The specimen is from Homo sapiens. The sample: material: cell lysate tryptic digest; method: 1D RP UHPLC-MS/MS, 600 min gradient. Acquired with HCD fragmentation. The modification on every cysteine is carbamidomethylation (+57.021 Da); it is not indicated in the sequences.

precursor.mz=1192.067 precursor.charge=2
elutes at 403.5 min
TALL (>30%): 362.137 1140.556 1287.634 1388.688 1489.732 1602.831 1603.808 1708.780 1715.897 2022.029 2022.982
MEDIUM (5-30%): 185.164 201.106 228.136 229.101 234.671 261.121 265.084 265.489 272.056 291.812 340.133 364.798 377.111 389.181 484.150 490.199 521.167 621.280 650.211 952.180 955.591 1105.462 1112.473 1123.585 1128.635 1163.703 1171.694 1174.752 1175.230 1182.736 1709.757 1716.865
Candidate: CSEGSFLLTTFPRPVTVEPMD
Probability: 0.99
Explained intensity: 55%
Cleavages seen: 10 of 20
Protein: Non-POU domain-containing octamer-binding protein (NONO, Q15233)
Taxon: Homo sapiens
Precursor neutral mass: 2382.119 Da
Order not shown by the fragments: C1-E3, G4-S5, P12-E18, M20-D21
Interpreted peaks:
- 201.106: int PM-CO
- 229.101: int PM
- 265.084: y2
- 362.137: y3
- 377.111: b3
- 521.167: b5
- 1140.556: y10
- 1287.634: y11
- 1388.688: y12
- 1489.732: y13
- 1602.831: y14
- 1715.897: y15